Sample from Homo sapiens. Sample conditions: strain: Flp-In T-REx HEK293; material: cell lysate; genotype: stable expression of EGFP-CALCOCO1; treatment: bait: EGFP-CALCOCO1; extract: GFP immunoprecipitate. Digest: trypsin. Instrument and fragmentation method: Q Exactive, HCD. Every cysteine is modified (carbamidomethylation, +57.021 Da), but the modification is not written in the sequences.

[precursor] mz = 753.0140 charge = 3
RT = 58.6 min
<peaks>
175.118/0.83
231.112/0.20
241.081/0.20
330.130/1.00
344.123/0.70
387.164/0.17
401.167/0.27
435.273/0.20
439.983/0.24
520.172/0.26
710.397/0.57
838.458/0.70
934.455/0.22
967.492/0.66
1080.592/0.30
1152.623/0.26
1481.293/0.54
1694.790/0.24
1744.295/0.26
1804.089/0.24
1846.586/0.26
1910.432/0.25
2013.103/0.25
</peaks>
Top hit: M[Oxidation]ENEFYEFALEQFQFIR (probable)
Monoisotopic mass: 2256.0198 Da
Share of listed intensity explained: 40%
Backbone bonds with an ion: 7 of 16
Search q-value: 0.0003
Protein: Heparan sulfate 2-O-sulfotransferase 1 (HS2ST1, Q7LGA3)
Protein positions: 312-328
Protein's organism: Homo sapiens
Marked peaks:
y1	175.118
y3	435.273
b4	520.172
y5	710.397
y6	838.458
y7	967.492
y8	1080.592